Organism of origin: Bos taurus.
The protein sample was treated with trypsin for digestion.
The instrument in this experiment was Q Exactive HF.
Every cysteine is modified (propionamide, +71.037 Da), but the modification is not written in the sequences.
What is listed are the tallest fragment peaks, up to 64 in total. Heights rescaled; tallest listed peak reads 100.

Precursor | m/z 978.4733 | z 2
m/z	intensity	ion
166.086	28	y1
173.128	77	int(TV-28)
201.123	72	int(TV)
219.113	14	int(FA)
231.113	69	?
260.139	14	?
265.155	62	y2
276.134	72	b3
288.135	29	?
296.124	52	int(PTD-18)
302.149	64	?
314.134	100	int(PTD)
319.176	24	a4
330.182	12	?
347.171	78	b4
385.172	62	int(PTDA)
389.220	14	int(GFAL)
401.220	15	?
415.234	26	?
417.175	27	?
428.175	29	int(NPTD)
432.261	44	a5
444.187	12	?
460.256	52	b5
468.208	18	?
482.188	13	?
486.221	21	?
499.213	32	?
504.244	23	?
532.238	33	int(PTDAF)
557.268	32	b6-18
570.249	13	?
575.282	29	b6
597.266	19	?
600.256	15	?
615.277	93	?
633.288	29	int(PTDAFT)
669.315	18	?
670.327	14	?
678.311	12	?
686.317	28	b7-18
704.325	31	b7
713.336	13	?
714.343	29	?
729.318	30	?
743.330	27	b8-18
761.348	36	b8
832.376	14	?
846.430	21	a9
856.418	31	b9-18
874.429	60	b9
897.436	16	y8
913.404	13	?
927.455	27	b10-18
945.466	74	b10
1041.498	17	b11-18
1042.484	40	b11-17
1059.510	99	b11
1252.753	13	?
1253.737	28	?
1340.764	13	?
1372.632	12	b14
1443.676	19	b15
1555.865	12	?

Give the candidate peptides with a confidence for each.
AGFALDEGLANPTDAFTVF - 0.99

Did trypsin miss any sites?
None present.

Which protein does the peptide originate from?
N-acyl-aliphatic-L-amino acid amidohydrolase (ACY1, F1MR63), residues 186 to 204.

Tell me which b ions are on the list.
b3, b4, b5, b6, b7, b8, b9, b10, b11, b14 and b15.

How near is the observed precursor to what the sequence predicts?
m/z calculated: 978.4729. Resulting error: +0.4 ppm.